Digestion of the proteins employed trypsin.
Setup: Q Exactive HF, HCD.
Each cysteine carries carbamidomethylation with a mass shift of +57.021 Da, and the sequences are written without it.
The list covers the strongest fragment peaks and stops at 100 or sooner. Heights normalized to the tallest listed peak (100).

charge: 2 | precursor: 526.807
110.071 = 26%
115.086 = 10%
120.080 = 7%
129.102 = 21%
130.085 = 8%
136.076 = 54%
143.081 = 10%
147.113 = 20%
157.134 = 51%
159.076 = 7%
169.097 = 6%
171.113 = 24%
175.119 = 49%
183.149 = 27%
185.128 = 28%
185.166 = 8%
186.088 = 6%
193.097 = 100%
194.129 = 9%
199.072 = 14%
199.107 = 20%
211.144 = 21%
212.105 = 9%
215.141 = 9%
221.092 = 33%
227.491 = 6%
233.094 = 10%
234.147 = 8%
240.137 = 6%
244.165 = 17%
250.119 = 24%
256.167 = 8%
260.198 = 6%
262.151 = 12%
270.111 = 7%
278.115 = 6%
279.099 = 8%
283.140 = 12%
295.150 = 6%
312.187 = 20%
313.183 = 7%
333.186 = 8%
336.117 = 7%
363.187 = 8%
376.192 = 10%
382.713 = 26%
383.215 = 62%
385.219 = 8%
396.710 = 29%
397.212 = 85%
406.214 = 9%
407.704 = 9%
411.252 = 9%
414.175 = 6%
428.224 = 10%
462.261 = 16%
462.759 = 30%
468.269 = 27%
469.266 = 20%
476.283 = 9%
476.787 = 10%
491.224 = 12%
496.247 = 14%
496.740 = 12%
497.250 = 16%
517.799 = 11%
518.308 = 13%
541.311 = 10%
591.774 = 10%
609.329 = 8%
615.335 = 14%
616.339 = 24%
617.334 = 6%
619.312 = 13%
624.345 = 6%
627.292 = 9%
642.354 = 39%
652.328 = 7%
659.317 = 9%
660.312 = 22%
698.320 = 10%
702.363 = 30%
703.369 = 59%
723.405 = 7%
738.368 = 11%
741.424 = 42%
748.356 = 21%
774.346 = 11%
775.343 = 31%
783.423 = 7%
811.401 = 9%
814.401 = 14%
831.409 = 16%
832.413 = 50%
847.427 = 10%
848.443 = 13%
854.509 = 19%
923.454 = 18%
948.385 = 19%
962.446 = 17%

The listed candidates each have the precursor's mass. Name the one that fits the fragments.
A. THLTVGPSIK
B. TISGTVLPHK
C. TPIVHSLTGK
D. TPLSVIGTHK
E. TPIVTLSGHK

Option: E; peptide: TPIVTLSGHK. Matched b and y ion counts: 5 for A, 3 for B, 8 for C, 7 for D and 10 for E.

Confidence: very strong
Assigned peaks: 110.071 imm(H) | 129.102 y1-H2O | 130.085 y1-NH3 | 147.113 y1 | 171.113 a2 | 199.107 b2 | 262.151 y5-H2O++ | 312.187 b3 | 411.252 b4 | 428.224 y4 | 476.283 y9++ | 476.787 y9++ isotope | 517.799 parent-H2O++ | 541.311 y5 | 624.345 y6-H2O | 642.354 y6 | 723.405 y7-H2O | 741.424 y7 | 854.509 y8
Probable co-eluting peptide: NYDYYASR [z=2] - 175.119 y1 | 278.115 b2 | 333.186 y3 | 496.247 y4 | 659.317 y5 | 774.346 y6